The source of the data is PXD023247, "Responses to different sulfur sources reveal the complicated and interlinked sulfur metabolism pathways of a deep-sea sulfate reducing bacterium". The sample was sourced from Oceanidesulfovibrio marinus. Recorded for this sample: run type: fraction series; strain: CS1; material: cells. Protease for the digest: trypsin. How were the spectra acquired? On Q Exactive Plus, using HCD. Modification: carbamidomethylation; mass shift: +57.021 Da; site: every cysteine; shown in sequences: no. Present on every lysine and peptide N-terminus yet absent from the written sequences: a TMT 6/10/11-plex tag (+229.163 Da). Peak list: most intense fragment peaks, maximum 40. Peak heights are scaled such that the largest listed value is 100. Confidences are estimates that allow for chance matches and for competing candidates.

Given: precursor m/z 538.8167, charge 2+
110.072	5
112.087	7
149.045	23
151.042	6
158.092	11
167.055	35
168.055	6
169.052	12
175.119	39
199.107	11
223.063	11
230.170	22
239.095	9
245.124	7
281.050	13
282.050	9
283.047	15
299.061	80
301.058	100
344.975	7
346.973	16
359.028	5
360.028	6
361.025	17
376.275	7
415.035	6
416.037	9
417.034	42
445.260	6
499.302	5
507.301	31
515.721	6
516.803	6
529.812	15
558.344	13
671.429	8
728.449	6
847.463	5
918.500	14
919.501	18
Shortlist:
* GGTILGSSR (prob. 99%)
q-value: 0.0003
From protein: ATP-dependent 6-phosphofructokinase (DQK91_12980, A0A6P1ZFX2)
Residues: 144-152
Taxon: Oceanidesulfovibrio marinus
Neutral mass: 1075.619 Da
Order taken from the database: G1-T3
Interpreted peaks:
- y1, 175.12
- intact tag, 230.17
- parent-H2O²⁺, 529.81
- b4, 558.34
- y1-NH3, 158.09
- b5, 671.43
- y2-NH3, 245.12
- imm. R-NH3, 112.09
- b3, 445.26
- b6, 728.45